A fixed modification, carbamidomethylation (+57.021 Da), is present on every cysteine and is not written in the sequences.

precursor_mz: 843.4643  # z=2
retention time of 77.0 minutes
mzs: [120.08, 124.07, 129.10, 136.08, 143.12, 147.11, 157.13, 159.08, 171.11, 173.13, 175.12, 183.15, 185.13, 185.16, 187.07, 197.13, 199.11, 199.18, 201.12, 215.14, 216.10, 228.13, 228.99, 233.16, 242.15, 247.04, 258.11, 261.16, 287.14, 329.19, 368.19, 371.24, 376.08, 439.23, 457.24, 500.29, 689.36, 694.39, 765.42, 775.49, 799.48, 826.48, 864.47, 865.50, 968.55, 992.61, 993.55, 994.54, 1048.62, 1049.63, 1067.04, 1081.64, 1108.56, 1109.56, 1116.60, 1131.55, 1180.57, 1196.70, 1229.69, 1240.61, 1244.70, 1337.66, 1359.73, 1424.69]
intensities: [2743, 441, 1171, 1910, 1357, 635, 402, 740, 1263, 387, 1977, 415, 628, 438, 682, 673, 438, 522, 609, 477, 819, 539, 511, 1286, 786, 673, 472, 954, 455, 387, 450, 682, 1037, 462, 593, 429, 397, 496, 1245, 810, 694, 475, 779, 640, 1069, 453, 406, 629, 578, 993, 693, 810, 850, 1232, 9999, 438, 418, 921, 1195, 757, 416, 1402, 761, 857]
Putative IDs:
* GLASQIPEDLFNLIR, firm
PTMs: none
Error: -0.5 ppm
Explained intensity: 37%
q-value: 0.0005
Neutral mass: 1684.914 Da
Marked peaks: 1116.60 y9, 120.08 Imm-F, 175.12 y1, 143.12 a2, 171.11 b2, 1229.69 y10, 775.49 y6, 242.15 b3, 457.24 b5, 439.23 b5-H2O, 287.14 int(ASQ), 329.19 b4

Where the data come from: Sample details: organism: Metallosphaera javensis and Candidatus Micrarchaeota ARM-1; material: whole cells; treatment: co-culture with symbiont ARM-1. Peptides were produced with trypsin as the protease. Tandem mass spectra were obtained on Orbitrap Exploris 480 by means of HCD fragmentation.